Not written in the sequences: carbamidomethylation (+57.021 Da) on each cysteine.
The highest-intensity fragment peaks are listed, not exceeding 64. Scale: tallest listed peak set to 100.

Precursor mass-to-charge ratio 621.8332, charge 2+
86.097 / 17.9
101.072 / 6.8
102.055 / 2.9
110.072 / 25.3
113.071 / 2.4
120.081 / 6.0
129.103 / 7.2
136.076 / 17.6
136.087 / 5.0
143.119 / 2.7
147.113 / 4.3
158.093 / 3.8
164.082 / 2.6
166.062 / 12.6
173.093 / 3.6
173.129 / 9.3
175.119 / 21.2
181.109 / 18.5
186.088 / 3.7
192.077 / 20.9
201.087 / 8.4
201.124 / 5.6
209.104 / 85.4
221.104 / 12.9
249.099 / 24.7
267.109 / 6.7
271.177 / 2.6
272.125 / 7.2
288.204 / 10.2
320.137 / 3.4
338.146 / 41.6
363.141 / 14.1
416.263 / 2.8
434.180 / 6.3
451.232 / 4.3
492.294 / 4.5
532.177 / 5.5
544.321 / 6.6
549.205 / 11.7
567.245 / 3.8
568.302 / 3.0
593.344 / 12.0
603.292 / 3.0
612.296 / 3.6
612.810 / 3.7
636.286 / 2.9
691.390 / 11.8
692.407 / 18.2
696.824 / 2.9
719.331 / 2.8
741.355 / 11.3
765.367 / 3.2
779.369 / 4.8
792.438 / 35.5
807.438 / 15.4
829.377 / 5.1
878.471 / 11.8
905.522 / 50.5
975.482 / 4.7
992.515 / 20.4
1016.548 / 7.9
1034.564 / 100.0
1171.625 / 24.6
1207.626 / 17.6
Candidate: AHELTFQQLR - 65% or AHEITFQQLR - 35%
Mass alone cannot separate the I and L versions.
Peak identities (first sequence): y1 (175.119); y2 (288.204); y3 (416.263); y4 (544.321); y5 (691.390); y6 (792.438); y7 (905.522); y8 (1034.564); y9 (1171.625); b2 (209.104); b3 (338.146); b4 (451.232); y1-NH3 (158.093); y2-NH3 (271.177); y8-H2O (1016.548); b3-H2O (320.137); a2 (181.109); int. HE-H2O (249.099); int. HE (267.109); imm L/I (86.097); imm Q (101.072); imm E (102.055); imm H (110.072); imm F (120.081)

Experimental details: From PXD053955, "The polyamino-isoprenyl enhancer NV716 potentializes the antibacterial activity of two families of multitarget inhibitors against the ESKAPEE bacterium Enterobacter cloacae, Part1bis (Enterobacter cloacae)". Taxon: Enterobacter cloacae. Sample conditions: strain: ATCC 23355; material: cell lysate; extract: streptavidin enrichment of click-labelled proteins. Digestion enzyme: trypsin. The mass spectrometer was Q Exactive Plus. These are deconvoluted peaks, so an ion of higher charge, the precursor included, can appear at its 1+ m/z.